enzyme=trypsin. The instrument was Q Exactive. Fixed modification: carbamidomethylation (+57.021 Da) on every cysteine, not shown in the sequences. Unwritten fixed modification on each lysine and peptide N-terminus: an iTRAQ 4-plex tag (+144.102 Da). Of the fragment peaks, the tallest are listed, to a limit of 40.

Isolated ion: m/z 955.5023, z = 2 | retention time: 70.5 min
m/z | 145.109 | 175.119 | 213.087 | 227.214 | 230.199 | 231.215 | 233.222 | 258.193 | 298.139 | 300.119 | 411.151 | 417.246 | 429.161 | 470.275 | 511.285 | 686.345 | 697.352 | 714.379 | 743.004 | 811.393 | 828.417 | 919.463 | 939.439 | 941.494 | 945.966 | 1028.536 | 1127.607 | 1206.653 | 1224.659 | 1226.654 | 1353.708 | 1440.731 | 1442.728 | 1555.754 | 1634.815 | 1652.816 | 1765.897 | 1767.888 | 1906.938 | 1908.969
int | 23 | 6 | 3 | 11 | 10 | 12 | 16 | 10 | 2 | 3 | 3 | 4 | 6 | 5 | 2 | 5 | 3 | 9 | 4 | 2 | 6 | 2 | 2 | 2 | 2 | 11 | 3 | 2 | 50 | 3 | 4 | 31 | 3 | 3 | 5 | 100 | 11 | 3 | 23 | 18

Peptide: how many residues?
16 residues long.

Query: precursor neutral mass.
Computed: 1908.990 Da. Method: (m/z − 1.00728) × 2.

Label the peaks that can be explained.
175.119 y1 | 417.246 y3 | 714.379 y6 | 828.417 y7 | 1028.536 y9 | 1127.607 y10 | 1224.659 y11 | 1353.708 y12 | 1440.731 y13 | 1555.754 y14 | 1652.816 y15 | 258.193 b1 | 470.275 b3 | 686.345 b5 | 697.352 y6-NH3 | 811.393 y7-NH3 | 1206.653 y11-H2O | 1634.815 y15-H2O | 230.199 a1 | 213.087 internal PD | 298.139 internal PAE | 300.119 internal PDS | 429.161 internal PDSE | 511.285 internal PVSIN | 145.109 whole tag

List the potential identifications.
IPDSEPVSINPAELER
ID confidence: almost certain
Other possibilities: -

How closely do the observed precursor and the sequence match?
The m/z should be 955.5030 in theory, so the error is -0.7 ppm.

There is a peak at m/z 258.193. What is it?
Identity of m/z 258.193: b1 - the first residue (I), charge 1+.

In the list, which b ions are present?
b1, b3 and b5.